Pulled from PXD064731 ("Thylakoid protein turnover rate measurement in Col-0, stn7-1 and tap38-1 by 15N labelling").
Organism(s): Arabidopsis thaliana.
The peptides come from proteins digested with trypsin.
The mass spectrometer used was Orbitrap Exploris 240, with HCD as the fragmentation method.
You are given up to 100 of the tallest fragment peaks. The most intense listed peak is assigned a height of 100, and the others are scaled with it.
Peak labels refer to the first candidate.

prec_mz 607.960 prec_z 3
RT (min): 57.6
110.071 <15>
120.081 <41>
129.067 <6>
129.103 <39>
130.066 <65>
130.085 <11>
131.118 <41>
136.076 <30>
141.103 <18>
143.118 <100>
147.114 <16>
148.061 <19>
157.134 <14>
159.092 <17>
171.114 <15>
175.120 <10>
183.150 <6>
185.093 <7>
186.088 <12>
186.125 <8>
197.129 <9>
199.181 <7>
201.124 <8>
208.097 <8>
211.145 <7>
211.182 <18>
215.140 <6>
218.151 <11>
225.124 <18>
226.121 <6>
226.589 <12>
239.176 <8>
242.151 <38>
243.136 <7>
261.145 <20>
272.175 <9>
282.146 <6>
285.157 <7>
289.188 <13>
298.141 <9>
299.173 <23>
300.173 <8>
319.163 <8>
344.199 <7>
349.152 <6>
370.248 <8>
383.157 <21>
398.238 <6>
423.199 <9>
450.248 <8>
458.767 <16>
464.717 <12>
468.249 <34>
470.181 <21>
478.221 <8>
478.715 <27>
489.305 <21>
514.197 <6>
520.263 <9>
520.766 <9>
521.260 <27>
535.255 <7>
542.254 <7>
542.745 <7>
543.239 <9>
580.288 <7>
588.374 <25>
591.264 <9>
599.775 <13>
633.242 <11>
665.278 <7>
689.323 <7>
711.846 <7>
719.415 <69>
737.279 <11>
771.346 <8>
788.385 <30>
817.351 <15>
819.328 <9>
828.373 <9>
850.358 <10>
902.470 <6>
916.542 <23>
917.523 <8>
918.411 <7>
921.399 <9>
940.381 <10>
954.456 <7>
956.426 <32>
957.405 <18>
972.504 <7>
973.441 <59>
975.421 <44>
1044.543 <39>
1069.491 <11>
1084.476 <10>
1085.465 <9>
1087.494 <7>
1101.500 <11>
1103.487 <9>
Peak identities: immonium F (120.081) | b2 (197.129) | y3 (319.163) | b3 (344.199) | y6 (737.279) | b7 (788.385) | y7 (850.358) | y8 (921.399) | b9 (972.504)
Rank 1: VPFISEDIALEC(cam)EGKD (fair, 70%)
Observed mass: 1820.858 Da